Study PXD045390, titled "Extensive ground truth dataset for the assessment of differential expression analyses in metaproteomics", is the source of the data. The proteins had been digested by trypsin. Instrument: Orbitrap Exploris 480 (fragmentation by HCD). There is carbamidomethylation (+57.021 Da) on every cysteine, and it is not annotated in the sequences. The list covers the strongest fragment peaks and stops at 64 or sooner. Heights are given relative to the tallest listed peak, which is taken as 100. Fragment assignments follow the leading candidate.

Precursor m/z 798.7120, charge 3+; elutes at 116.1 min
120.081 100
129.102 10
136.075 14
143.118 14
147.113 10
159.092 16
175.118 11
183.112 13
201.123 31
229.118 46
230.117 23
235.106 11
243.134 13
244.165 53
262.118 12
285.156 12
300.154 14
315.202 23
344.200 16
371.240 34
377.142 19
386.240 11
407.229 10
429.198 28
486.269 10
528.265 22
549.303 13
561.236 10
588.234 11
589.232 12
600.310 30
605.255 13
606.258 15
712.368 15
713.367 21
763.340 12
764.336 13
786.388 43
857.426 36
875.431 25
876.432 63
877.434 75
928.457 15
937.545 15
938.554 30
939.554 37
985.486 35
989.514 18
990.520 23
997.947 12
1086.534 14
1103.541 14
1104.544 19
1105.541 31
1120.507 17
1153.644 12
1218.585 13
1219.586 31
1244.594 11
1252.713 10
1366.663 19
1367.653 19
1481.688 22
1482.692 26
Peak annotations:
175.12,y1 +R
371.24,y3 +PV
486.27,y4 +D
600.31,y5 +N
786.39,y6 +W
857.43,y7 +A
928.46,y8 +A
985.49,y9 +G
1086.53,y10 +T
1244.59,y12 +GT
300.15,b3 +ADI
429.20,b4 +E
528.27,b5 +V
120.08,imm. F
159.09,imm. W
ID: ADIEVFQNMTGTTGAAWNDPVR isolated at M+1
Confidence: fairly confident
Not ruled out: none
Modified residues: none | Formula: C103H157N29O35S | Calculated monoisotopic mass: 2392.1118 Da | Bonds covered: 13 of 21 | Neutral mass: 2393.114 Da (M+1 peak)